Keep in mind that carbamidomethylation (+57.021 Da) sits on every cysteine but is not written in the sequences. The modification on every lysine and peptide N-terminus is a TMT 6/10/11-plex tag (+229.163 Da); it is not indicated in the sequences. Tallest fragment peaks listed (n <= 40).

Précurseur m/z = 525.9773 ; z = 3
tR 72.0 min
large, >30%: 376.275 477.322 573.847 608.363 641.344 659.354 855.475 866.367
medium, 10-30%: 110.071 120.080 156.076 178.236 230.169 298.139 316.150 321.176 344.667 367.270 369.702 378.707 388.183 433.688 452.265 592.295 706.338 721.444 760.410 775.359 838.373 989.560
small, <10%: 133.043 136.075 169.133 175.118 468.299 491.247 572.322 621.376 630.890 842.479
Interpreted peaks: y1 +K = 376.275; y2 +T = 477.322; y3 +M = 608.363; y4 +L = 721.444; b4 = 572.322; b5 +S = 659.354; b7 +PV = 855.475; b5-H2O = 641.344; intact tag = 230.169
Matches:
  SSPASPVLMTK	99%
Share of listed intensity explained: 34%
Cleavages seen: 6 of 10
Residues whose order the peaks leave open: S1-A4, P6-V7

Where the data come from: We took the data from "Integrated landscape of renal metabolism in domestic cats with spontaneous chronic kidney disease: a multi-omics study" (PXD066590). Sample species: Felis catus. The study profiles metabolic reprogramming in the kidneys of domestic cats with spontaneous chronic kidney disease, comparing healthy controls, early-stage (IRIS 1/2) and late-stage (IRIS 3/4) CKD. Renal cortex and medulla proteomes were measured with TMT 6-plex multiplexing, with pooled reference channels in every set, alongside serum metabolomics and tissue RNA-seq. The sample: material: kidney cortex. Protease: trypsin. The measurements were made on Orbitrap Fusion Lumos.